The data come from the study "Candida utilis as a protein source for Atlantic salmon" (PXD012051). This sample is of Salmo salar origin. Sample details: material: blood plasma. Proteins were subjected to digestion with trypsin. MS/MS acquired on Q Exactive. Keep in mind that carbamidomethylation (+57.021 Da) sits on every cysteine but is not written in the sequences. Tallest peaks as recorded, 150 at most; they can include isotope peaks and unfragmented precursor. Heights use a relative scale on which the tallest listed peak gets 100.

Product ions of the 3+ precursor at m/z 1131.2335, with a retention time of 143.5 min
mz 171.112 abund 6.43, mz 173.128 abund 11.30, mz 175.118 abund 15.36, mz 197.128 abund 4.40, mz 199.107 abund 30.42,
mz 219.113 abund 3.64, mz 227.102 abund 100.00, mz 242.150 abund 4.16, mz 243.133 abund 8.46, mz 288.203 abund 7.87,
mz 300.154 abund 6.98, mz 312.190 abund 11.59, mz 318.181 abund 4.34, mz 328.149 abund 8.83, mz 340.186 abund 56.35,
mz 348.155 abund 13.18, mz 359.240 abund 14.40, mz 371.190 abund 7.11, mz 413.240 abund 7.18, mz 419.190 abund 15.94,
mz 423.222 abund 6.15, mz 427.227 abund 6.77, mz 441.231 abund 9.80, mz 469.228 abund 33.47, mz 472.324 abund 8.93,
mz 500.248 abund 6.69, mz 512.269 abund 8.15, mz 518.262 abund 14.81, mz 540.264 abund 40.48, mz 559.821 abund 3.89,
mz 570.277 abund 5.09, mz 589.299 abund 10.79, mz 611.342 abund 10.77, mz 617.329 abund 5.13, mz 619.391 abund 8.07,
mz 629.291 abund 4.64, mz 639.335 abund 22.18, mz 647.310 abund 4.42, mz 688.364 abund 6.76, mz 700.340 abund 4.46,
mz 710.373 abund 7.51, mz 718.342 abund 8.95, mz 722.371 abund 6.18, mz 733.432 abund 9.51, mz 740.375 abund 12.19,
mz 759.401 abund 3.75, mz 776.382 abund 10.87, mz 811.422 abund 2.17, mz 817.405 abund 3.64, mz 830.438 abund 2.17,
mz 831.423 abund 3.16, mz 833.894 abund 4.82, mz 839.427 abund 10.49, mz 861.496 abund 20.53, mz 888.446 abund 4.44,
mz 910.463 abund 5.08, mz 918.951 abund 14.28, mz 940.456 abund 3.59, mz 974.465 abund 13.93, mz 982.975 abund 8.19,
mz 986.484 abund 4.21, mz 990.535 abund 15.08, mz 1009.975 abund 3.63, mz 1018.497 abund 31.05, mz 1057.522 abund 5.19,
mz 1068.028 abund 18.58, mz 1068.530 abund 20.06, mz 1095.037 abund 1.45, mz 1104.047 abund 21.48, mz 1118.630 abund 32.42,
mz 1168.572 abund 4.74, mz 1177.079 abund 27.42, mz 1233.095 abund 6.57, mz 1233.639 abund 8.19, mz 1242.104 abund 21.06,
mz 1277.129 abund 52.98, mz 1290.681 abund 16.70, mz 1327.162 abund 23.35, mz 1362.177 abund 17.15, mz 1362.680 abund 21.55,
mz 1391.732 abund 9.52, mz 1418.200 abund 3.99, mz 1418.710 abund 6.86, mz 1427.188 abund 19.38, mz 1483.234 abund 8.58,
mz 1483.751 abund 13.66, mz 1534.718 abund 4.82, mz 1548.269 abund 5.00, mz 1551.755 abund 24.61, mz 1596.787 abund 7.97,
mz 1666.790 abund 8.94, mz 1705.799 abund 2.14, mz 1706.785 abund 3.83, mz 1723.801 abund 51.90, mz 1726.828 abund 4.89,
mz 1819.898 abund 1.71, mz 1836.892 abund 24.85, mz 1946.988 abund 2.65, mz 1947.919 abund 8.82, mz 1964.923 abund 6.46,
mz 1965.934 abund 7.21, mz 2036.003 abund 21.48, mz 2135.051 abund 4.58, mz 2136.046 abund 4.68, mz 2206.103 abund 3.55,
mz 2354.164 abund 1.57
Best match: VTPEIEAVAEFAVAQLGDCTGDKEQNFLALR
Confidence: secure
Formula: C148H235N39O50S
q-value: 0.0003
Source protein: Apolipoprotein B-100 isoform X1 (apobb.1, A0A1S3M8X5)
Measured neutral mass: 3390.679 Da
Order taken from the database: V1-E4, I5-E6, A9-E10
Peak labels: 171.112 [int(AV)] | 173.128 [a2] | 175.118 [y1] | 199.107 [int(TP)] | 219.113 [int(FA)] | 227.102 [int(PE)] | 242.150 [int(QL)] | 243.133 [int(EI)] | 288.203 [y2] | 300.154 [int(EAV)] | 318.181 [int(FAV)] | 328.149 [int(TPE)] | 340.186 [int(PEI)] | 348.155 [int(AEF)] | 359.240 [y3] | 371.190 [int(EAVA)] | 413.240 [int(IEAV)] | 419.190 [int(AEFA)] | 441.231 [int(TPEI)] | 469.228 [int(PEIE)] | 472.324 [y4] | 500.248 [int(KEQN)] | 540.264 [int(PEIEA)] | 559.821 [y9++] | 617.329 [y10++] | 619.391 [y5] | 639.335 [int(PEIEAV)] | 722.371 [b7-H2O] | 733.432 [y6] | 740.375 [b7] | 776.382 [y13++] | 833.894 [y14++] | 861.496 [y7] | 918.951 [y16++] | 974.465 [y17-NH3++] | 982.975 [y17++] | 990.535 [y8] | 1009.975 [y18-NH3++] | 1018.497 [y18++] | 1068.028 [y19++] | 1068.530 [y19++ iso1] | 1095.037 [y20-NH3++] | 1118.630 [y9] | 1168.572 [b11-H2O] | 1177.079 [y21++] | 1233.095 [y22-NH3++] | 1233.639 [y10] | 1277.129 [y23++] | 1290.681 [y11] | 1362.177 [y25++] | 1362.680 [y25++ iso1] | 1391.732 [y12] | 1418.200 [y26-NH3++] | 1418.710 [y26-NH3++ iso1] | 1483.234 [y27++] | 1534.718 [y13-NH3] | 1551.755 [y13] | 1666.790 [y14] | 1705.799 [y15-H2O] | 1706.785 [y15-NH3] | 1723.801 [y15] | 1836.892 [y16] | 1947.919 [y17-NH3] | 1964.923 [y17] | 1965.934 [y17 iso1] | 2036.003 [y18] | 2135.051 [y19] | 2136.046 [y19 iso1] | 2206.103 [y20]